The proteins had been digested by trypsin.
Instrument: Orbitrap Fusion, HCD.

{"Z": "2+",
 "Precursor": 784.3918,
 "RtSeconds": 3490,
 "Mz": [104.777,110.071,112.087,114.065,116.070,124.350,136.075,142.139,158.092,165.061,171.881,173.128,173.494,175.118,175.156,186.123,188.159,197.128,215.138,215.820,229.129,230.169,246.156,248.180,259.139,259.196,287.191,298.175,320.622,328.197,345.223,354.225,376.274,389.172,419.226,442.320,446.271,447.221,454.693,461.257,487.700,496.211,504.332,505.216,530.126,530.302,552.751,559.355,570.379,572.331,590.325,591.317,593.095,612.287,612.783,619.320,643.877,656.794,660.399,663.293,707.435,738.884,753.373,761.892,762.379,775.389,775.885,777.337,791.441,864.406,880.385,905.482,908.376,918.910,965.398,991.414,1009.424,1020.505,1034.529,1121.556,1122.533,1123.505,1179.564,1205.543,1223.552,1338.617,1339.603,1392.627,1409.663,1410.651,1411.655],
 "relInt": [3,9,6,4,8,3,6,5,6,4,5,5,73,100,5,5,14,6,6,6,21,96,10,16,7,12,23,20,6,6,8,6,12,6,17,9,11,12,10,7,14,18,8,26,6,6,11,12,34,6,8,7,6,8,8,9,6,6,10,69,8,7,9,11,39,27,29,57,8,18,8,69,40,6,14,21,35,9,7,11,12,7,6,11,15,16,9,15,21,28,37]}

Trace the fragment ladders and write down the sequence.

For the precursor at m/z 784.3918 in charge state 2+, the neutral mass is 1566.769 Da.

y ions: C-terminus first, starting mass water plus a proton (19.018):
y1 175.118: +156.100 = R
y2 246.156: +71.038 = A
y3 345.223: +99.067 = V
y4 446.271: +101.048 = T
y5 559.355: +113.084 = L/I
y6 660.399: +101.044 = T
y7 791.441: +131.042 = M
y8 905.482: +114.041 = N
y9 1020.505: +115.023 = D
y10 1121.556: +101.051 = T
From the last y ion to the intact peptide (MH+): 446.22 = possibly C(+57.02) + G, after taking off the terminal +229.16 (order not shown)

The b series is read from the N-terminus and starts from a proton (1.007):
b1 287.191: +286.184 = G with the terminal +229.16
b2 447.221: +160.030 = C(+57.02)
b4 663.293: +216.072 = possibly D + T, or E + S (order not shown)
b5 777.337: +114.044 = N
b6 908.376: +131.039 = M
b7 1009.424: +101.048 = T
b9 1223.552: +214.128 = possibly L/I + T (order not shown)
Delta mass, final b ion to full peptide (MH+ minus water): 326.21 = an unread stretch

The peptide [TMT6plex]-GC[Carbamidomethyl]TDNMTLTVAR is the match, with a theoretical mass of 1566.770 Da. Note that the steps do not separate L from I.

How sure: confident, 99%
Fragment annotation: 175.118 y1 +R | 246.156 y2 +A | 345.223 y3 +V | 446.271 y4 +T | 559.355 y5 +L | 660.399 y6 +T | 791.441 y7 +M | 905.482 y8 +N | 1020.505 y9 +D | 1121.556 y10 +T | 287.191 b1 +[TMT6plex]-G | 447.221 b2 +C[Carbamidomethyl] | 663.293 b4 +TD | 777.337 b5 +N | 908.376 b6 +M | 1009.424 b7 +T | 1223.552 b9 +LT | 158.092 y1-NH3 | 229.129 y2-NH3 | 328.197 y3-NH3 | 991.414 b7-H2O | 1205.543 b9-H2O | 259.196 a1 | 419.226 a2 | 880.385 a6 | 775.389 precursor-H2O^2+ | 197.128 int TL-H2O | 215.138 int TL | 112.087 Imm-R-NH3 | 230.169 tag ion | 775.885 precursor-H2O^2+ M+1